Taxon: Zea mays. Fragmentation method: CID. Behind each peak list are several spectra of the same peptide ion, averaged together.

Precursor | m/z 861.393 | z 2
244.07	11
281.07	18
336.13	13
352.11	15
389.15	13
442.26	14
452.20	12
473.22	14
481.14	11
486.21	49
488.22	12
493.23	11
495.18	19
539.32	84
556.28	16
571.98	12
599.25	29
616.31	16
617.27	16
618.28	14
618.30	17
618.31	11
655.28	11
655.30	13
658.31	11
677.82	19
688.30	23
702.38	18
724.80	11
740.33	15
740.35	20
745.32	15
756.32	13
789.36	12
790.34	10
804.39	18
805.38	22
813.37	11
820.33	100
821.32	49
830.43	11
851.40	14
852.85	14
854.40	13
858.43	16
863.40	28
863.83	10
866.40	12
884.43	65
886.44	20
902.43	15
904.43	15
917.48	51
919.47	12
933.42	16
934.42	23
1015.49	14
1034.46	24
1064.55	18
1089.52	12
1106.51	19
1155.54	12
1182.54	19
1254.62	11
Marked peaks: y2 +DM[Oxidation] (281.07) | y3 +A (352.11) | y4 +E (481.14) | y7 +PLE (820.33) | y8 +L (933.42) | y9 +T (1034.46) | b5 (488.22) | b6 +E (617.27) | b7 +A (688.30) | b8 +T (789.36) | b9 +L (902.43) | b6-H2O (599.25) | b9-H2O (884.43) | p-NH3^2 (852.85) | int(PLEEAD) (655.28) | b6 M+1 (618.28) | y7 M+1 (821.32)
Call: GSETLEATLPLEEADM[Oxidation], probability 0.99
Modifications: oxidation on M16 | Chemical formula: C71H116N16O31S | Theoretical neutral mass: 1720.7713 Da | Bonds covered: 8 of 15 | Stretches of unproven order: G1-L5, P10-E12, D15-M16